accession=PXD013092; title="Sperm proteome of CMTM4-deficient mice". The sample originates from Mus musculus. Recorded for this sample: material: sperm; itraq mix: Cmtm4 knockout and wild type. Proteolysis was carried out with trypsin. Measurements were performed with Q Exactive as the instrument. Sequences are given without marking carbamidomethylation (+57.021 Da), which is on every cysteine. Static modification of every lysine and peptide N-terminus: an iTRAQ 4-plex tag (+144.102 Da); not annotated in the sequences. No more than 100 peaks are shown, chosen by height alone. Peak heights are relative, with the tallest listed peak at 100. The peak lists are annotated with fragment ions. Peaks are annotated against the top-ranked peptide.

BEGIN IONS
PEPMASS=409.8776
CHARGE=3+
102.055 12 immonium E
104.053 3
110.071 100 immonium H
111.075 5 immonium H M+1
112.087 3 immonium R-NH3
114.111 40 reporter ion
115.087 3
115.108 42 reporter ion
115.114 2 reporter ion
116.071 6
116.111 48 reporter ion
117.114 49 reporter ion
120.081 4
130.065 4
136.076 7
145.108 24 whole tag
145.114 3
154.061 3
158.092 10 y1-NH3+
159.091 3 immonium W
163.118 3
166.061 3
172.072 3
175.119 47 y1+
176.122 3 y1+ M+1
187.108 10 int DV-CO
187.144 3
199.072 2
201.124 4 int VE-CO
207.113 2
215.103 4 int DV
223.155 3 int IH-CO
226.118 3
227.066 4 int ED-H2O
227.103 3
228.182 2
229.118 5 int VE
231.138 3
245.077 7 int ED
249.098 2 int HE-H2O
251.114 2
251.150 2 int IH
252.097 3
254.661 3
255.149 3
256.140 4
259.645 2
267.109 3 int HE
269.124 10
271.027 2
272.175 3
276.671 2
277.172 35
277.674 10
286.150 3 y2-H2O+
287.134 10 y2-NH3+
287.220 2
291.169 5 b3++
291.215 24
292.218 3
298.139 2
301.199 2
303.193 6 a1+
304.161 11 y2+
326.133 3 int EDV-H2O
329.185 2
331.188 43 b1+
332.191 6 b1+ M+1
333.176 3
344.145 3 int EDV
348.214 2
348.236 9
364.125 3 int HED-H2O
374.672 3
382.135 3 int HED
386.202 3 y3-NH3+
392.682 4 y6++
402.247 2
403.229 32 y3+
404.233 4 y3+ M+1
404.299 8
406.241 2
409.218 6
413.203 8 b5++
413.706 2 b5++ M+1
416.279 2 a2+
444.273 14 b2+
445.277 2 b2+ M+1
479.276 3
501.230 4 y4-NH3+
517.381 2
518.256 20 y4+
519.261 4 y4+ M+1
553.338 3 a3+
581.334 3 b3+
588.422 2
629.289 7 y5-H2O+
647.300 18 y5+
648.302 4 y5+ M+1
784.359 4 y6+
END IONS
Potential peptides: {"WIHEDVER": "99%"}
Elemental formula: C52[13C]3H82N15[15N]O16
Monoisotopic mass: 1226.6166 Da
Matched intensity: 75%
Backbone bonds with an ion: 7 of 7
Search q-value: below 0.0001
Protein: Calumenin (Calu, O35887)
Residues: 104-111
Neutral mass: 1226.611 Da